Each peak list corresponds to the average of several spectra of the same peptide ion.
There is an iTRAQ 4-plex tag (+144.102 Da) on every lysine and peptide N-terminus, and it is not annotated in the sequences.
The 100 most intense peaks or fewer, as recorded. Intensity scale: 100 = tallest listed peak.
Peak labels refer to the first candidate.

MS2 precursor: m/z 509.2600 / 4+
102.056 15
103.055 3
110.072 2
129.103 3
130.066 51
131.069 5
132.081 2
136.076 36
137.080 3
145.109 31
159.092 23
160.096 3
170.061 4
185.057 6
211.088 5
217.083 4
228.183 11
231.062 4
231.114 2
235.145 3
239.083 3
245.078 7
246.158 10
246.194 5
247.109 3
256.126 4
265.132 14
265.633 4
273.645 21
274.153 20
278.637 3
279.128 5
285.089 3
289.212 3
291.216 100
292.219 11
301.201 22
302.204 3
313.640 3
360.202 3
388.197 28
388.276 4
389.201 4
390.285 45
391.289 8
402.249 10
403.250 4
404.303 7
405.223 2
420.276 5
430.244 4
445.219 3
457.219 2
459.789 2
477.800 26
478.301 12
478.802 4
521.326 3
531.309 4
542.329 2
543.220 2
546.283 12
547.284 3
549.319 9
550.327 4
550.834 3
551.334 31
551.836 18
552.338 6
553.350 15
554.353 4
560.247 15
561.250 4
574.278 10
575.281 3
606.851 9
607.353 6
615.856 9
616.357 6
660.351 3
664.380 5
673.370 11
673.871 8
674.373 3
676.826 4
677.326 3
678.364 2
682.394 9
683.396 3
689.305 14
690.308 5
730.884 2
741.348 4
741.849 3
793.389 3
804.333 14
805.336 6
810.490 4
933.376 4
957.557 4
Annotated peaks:
- E immonium, 102.06
- Y immonium, 136.08
- Y immonium isotope, 137.08
- cleaved tag, 145.11
- W immonium, 159.09
- W immonium isotope, 160.10
- internal DE-CO, 217.08
- internal DD, 231.06
- internal DE, 245.08
- a1, 246.16
- b1, 274.15
- y1, 291.22
- y1 isotope, 292.22
- a2, 360.20
- b2, 388.20
- b2 isotope, 389.20
- y2, 390.29
- y2 isotope, 391.29
- internal KE, 402.25
- internal KE isotope, 403.25
- internal FK, 420.28
- y5^2, 477.80
- y5^2 isotope, 478.30
- y5^2 2nd isotope, 478.80
- internal EFK-H2O, 531.31
- y6-H2O^2, 542.33
- a3, 546.28
- a3 isotope, 547.28
- internal EFK, 549.32
- internal EFK isotope, 550.33
- y6^2, 551.33
- y6^2 isotope, 551.84
- y6^2 2nd isotope, 552.34
- y3, 553.35
- y3 isotope, 554.35
- b3, 574.28
- b3 isotope, 575.28
- y7-H2O^2, 606.85
- y7-H2O^2 isotope, 607.35
- y7^2, 615.86
- y7^2 isotope, 616.36
- y4-H2O, 664.38
- y8^2, 673.37
- y8^2 isotope, 673.87
- y8^2 2nd isotope, 674.37
- b8^2, 676.83
- b8^2 isotope, 677.33
- internal EFKE, 678.36
- y4, 682.39
- y4 isotope, 683.40
- b4, 689.31
- b4 isotope, 690.31
- y9^2, 730.88
- b9^2, 741.35
- b9^2 isotope, 741.85
- b5, 804.33
- b5 isotope, 805.34
- b6, 933.38
Rank 1: ENWDDEFKEYVK, confident
Mods: only the fixed ones
Formula: C85[13C]9H136N19[15N]3O28
Calculated monoisotopic mass: 2033.0107 Da
Bond coverage: 11 of 11
Protein match: Phosphoethanolamine N-methyltransferase (PMT, Q8IDQ9)
Residues: 166-177
Order taken from the database: none

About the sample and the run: This one is from Plasmodium falciparum. The method of fragmentation was HCD.